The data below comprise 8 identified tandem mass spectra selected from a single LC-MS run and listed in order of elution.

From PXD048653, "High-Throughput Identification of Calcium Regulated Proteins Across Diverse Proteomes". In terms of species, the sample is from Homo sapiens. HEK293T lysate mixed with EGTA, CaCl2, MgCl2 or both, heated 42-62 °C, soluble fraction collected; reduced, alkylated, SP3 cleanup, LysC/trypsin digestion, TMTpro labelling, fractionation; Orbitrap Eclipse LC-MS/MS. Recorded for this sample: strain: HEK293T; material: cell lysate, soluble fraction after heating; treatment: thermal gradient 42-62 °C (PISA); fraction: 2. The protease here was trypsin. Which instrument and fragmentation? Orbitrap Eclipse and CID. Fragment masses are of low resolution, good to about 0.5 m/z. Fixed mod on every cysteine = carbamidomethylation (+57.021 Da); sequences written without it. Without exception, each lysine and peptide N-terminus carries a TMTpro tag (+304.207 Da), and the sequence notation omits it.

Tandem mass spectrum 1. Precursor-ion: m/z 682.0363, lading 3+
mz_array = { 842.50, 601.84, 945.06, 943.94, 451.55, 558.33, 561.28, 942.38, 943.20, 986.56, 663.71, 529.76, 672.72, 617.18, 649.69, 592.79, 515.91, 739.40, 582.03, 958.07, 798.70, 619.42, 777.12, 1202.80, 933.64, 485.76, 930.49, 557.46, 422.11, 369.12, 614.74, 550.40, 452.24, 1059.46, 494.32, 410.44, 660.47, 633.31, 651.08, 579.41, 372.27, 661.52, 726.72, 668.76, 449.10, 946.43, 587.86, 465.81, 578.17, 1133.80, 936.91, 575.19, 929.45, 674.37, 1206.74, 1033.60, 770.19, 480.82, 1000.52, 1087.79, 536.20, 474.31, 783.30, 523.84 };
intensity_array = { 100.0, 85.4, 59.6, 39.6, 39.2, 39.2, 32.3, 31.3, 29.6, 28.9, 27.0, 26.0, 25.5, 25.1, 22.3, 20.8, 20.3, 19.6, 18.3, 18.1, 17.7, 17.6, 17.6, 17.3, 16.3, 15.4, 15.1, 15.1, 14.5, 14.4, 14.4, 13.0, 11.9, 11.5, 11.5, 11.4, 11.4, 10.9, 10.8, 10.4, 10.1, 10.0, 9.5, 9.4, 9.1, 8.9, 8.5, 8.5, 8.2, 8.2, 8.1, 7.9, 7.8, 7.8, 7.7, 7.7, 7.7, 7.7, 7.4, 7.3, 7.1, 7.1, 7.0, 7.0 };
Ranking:
1) RAGGGGGLGAGSPALSGGQGR, probability 90%
Share of listed intensity explained: 30%
Matched peaks:
y9	842.50
b12^2+	601.84
y6	561.28
y11	986.56
b10^2+ or y12^2+	529.76
b16-H2O^2+	777.12
b12	1202.80
b8	930.49
y14^2+	614.74
y10	929.45
y7	674.37
y5	474.31

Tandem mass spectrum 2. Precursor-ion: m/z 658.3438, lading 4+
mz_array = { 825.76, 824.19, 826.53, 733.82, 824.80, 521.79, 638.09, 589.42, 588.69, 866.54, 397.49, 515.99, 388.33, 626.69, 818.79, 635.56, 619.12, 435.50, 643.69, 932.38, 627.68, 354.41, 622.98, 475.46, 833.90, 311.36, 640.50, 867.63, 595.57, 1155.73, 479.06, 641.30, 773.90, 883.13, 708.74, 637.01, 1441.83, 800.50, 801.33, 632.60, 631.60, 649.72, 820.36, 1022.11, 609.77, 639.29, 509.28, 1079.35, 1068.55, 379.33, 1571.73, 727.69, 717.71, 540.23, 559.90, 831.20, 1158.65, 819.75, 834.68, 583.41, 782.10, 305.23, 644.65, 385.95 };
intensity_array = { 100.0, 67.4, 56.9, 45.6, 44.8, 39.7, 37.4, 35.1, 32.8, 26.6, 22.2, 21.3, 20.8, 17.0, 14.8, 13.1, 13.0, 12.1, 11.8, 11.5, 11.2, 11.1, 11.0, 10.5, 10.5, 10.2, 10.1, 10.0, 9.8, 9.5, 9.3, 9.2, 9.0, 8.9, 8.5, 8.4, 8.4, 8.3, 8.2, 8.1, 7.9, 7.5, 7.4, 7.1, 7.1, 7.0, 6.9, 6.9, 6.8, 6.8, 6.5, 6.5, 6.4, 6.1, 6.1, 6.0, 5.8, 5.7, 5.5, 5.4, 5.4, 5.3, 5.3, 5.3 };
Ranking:
1) GLLYDSDEEDEERPARK, probability 99%
Share of listed intensity explained: 26%
Matched peaks:
y10^3+	521.79
y2-H2O or y12^3+	589.42
b3	588.69
b5	866.54
y4^2+	388.33
b2	475.46
b5 M+1	867.63
y7^2+	595.57
y9^3+	479.06
y12^2+	883.13
y9-H2O^2+	708.74
b10	1441.83
y14^2+	1022.11
b7	1068.55
b16^3+	727.69
y9^2+	717.71
y10^2+	782.10

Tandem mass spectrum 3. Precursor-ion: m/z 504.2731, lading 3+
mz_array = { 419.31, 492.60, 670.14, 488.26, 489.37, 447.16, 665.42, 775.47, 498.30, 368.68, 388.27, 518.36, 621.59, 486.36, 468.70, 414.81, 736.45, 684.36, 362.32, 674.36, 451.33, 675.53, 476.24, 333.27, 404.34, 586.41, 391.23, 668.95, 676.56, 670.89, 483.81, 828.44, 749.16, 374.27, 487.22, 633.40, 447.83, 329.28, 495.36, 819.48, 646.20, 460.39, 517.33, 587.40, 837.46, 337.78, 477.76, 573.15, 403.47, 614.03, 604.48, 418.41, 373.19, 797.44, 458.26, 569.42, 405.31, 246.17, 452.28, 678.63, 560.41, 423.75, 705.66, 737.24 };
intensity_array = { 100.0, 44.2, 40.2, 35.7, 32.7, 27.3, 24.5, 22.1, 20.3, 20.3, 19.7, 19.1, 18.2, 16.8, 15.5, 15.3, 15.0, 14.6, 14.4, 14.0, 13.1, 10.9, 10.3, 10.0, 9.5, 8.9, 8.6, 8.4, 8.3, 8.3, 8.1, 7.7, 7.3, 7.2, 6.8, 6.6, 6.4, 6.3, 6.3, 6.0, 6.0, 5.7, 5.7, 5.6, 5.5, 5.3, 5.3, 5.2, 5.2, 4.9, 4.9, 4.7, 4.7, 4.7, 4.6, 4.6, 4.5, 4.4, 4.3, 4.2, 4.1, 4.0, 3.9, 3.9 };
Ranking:
1) VNFATWNQAR, probability 99%
Share of listed intensity explained: 44%
Matched peaks:
b5^2+	419.31
y4	488.26
b3	665.42
y6	775.47
precursor-H2O^3+	498.30
y6^2+	388.27
b2	518.36
y7-H2O^2+	414.81
b4	736.45
y5	674.36
b1	404.34
b9^2+	668.95
y7-H2O	828.44
y3	374.27
b8^2+	633.40
b5-H2O	819.48
b5	837.46
y5^2+	337.78
b7^2+	569.42
y2	246.17
y7^2+	423.75

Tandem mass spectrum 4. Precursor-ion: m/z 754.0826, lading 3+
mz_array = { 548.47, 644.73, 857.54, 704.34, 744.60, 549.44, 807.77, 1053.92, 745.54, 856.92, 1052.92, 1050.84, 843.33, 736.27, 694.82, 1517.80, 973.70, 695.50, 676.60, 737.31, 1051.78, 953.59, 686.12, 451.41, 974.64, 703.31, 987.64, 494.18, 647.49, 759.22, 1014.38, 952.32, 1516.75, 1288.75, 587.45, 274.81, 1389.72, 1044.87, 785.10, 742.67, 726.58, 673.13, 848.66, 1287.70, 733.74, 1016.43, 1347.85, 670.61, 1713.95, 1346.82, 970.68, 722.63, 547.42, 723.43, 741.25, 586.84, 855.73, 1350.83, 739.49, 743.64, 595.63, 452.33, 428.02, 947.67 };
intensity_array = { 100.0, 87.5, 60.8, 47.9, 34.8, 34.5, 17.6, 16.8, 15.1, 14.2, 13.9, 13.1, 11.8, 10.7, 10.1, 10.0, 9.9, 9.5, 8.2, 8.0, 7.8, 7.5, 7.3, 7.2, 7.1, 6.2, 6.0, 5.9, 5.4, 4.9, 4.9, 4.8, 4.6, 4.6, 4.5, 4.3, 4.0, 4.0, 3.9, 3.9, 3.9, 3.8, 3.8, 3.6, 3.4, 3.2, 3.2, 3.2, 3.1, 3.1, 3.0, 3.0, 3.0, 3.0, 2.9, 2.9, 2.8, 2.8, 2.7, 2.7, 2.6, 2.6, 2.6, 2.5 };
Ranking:
1) RSYQFWDTQPVPK, probability 99%
Share of listed intensity explained: 47%
Matched peaks:
y2 or b2	548.47
b7^2+	644.73
y4	744.60
b10^2+	807.77
y4 M+1	745.54
y11^2+ or b11^2+	856.92
b8^2+	694.82
y6	973.70
b8-H2O^2+	686.12
y1	451.41
y6 M+1	974.64
y3	647.49
b9^2+	759.22
b9	1516.75
y4-H2O	726.58
b7	1287.70
b6^2+	586.84
y1 M+1	452.33

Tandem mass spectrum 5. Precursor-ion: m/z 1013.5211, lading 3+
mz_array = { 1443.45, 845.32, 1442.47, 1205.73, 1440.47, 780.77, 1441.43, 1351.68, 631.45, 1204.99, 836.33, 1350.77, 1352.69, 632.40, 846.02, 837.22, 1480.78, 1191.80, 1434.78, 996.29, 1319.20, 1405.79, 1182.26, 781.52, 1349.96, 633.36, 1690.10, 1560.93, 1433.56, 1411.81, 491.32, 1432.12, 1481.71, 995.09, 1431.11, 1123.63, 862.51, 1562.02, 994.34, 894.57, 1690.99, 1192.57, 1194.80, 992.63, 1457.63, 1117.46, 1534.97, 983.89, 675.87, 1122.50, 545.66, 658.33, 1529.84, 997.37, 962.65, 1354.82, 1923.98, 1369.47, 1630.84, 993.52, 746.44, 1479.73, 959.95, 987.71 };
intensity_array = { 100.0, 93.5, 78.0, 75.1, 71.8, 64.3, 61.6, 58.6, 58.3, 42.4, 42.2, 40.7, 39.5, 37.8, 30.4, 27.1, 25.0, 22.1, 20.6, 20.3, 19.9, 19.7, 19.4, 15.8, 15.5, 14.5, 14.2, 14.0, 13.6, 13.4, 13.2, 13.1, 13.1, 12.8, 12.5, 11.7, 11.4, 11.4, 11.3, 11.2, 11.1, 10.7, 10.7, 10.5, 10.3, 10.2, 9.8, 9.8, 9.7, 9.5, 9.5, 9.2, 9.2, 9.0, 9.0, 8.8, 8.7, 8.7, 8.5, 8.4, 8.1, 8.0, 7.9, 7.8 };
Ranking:
1) GEWCGVELDEPLGKNDGAVAGTR, probability 90%
Share of listed intensity explained: 29%
Matched peaks:
y14^2+	845.32
y13^2+	780.77
y7	631.45
b16^2+	1204.99
y14-H2O^2+ or b12-H2O^2+	836.33
b9	1350.77
y11	1349.96
b12	1690.10
b2	491.32
b5	894.57
b12 M+1	1690.99
y11^2+ or b9^2+	675.87
b7	1122.50
y8	746.44
b10	1479.73

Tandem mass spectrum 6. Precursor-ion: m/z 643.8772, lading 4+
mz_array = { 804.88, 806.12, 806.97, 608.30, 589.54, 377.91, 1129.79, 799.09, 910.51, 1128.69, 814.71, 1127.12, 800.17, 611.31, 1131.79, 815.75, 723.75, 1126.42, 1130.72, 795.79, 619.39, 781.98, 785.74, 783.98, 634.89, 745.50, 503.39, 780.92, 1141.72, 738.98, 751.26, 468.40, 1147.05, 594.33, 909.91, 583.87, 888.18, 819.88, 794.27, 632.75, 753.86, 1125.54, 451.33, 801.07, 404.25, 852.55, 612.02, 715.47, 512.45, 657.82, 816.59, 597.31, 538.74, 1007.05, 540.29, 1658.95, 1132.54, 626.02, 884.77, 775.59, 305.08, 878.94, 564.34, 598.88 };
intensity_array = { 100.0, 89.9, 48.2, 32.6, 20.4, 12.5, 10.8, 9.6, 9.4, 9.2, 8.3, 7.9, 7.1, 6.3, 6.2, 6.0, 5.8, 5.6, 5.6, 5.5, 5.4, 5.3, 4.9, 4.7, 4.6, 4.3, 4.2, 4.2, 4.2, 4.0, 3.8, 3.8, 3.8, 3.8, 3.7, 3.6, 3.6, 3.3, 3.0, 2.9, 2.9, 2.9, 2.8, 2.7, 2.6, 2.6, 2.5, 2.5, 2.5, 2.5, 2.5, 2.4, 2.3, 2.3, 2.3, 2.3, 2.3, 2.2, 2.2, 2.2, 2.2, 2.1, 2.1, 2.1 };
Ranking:
1) VVKACFYNLDKFR, probability 90%
Share of listed intensity explained: 8%
Matched peaks:
y3^2+	377.91
b11^2+	1126.42
y9^2+	783.98
b2	503.39
b7^2+	738.98
b3^2+	468.40
b5^2+	583.87
b1	404.25

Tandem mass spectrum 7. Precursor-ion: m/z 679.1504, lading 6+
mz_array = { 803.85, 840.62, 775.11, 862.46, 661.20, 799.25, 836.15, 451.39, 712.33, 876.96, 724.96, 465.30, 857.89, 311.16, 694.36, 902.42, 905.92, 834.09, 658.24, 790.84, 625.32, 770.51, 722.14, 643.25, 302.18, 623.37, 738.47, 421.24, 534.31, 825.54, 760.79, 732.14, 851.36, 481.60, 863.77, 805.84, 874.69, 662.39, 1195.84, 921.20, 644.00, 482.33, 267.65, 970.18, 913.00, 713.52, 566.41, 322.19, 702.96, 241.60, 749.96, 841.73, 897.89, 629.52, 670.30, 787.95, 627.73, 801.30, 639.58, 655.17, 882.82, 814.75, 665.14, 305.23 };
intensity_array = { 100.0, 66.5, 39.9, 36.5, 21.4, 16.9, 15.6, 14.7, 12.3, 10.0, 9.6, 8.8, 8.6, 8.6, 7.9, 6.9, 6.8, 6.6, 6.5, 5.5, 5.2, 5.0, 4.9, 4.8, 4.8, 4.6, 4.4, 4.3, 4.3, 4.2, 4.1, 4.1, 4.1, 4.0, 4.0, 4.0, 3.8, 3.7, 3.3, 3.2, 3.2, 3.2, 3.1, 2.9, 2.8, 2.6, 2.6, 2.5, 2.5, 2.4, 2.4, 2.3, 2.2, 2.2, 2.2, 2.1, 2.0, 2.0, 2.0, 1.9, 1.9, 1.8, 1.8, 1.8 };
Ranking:
1) CCSFDGDADRIVYYYHDADGHFHLIDGDK, probability 98%
Share of listed intensity explained: 13%
Matched peaks:
y1	451.39
b3	712.33
b19^3+	876.96
b1	465.30
b3-H2O	694.36
b2	625.32
y3	623.37
y4	738.47
b3 M+1	713.52
y2	566.41

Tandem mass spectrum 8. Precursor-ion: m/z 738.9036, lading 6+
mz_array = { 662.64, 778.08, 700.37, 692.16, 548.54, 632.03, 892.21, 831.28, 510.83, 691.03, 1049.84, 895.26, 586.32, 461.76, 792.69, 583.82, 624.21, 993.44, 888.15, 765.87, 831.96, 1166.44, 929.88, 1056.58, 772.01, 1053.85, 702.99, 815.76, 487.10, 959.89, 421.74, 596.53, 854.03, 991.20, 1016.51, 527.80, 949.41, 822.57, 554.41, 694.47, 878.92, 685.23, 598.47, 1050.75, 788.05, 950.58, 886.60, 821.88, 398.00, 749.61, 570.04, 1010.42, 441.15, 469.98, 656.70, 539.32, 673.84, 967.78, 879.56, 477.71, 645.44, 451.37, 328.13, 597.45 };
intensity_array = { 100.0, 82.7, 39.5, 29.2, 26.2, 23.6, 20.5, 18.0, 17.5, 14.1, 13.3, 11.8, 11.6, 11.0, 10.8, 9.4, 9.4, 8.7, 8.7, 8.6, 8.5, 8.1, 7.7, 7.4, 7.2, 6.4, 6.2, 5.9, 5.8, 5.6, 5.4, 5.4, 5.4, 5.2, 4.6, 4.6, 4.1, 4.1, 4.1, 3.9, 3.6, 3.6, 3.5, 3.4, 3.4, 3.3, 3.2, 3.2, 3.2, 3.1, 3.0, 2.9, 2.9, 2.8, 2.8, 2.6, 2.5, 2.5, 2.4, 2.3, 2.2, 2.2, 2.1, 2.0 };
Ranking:
1) KPGYHAPVALLNDIPQSTEQYDPFAEHRPPK, probability 99%
Share of listed intensity explained: 60%
Matched peaks:
b13^3+	662.64
y17^3+	778.08
b14^3+	700.37
y9^2+	692.16
y2	548.54
b6^2+	632.03
y20^3+	892.21
y11^2+	831.28
b14^2+	1049.84
y12^2+	895.26
b13^2+	993.44
b9^2+	765.87
y17^2+	1166.44
y3	645.44
y1	451.37